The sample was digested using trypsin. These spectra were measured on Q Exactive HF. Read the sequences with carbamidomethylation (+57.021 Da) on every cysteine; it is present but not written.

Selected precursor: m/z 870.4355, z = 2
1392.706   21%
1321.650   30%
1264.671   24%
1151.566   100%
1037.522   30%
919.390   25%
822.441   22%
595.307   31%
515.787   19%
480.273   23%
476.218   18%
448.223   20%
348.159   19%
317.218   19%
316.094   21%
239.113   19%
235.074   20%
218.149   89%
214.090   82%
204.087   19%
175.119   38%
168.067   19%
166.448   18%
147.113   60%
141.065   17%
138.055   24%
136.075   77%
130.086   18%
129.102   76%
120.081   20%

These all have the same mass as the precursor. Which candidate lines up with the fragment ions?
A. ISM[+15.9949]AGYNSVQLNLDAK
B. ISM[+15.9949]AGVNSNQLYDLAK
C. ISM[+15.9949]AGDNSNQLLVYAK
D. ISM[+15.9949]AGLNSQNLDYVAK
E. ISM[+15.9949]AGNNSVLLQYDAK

ISM[+15.9949]AGLNSQNLDYVAK, candidate D.

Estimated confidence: 99%
Annotation:
m/z 129.10: y1-H2O
m/z 130.09: y1-NH3
m/z 136.08: imm Y
m/z 147.11: y1
m/z 218.15: y2
m/z 235.07: internal SM[+15.9949]
m/z 317.22: y3
m/z 348.16: b3
m/z 448.22: a5
m/z 476.22: b5
m/z 480.27: y4
m/z 595.31: y5
m/z 822.44: y7
m/z 1037.52: y9
m/z 1151.57: y10
m/z 1392.71: y13